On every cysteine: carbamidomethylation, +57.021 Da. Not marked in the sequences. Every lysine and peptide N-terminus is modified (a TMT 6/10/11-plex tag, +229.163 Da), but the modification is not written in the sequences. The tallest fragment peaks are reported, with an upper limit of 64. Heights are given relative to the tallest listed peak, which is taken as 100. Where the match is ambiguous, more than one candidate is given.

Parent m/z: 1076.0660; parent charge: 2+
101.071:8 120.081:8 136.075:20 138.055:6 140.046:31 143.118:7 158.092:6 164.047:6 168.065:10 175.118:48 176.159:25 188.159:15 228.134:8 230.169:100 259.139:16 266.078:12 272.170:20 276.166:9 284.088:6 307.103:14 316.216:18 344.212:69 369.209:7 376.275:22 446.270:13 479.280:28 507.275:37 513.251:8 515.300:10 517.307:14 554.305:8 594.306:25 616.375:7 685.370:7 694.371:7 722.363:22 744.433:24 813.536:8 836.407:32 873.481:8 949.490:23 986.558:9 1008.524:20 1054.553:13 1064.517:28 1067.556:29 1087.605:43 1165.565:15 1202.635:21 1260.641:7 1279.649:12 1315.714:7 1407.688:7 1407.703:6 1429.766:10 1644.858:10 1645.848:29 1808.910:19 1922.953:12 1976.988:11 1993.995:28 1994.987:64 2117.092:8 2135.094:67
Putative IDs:
- NYSQNIDTLEQVAGITR - firm, 99%
PTMs: only the fixed ones
Molecular formula: C89[13C]4H152N25[15N]O32
Calculated monoisotopic mass: 2150.1171 Da
Precursor error: +0.2 ppm
Cleavages seen: 15 of 16
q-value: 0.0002
Precursor neutral mass: 2150.117 Da
Peaks accounted for: 175.12 y1, 276.17 y2, 446.27 y4, 517.31 y5, 616.38 y6, 744.43 y7, 873.48 y8, 986.56 y9, 1087.61 y10, 1202.64 y11, 1315.71 y12, 1429.77 y13, 1644.86 y15, 344.21 b1, 507.28 b2, 594.31 b3, 722.36 b4, 836.41 b5, 949.49 b6, 1064.52 b7, 1165.57 b8, 1407.69 b10, 1976.99 b16, 158.09 y1-17, 259.14 y2-17, 1260.64 b9-18, 316.22 a1, 479.28 a2, 694.37 a4, 1067.56 precursor-17^2, 228.13 int(NI), 101.07 imm. Q, 136.08 imm. Y, 230.17 tag ion

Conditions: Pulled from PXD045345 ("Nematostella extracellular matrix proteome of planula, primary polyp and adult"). Species sampled: Nematostella vectensis. The sample: material: decellularized mesoglea (extracellular matrix). Digestion enzyme: trypsin. MS instrument: Q Exactive.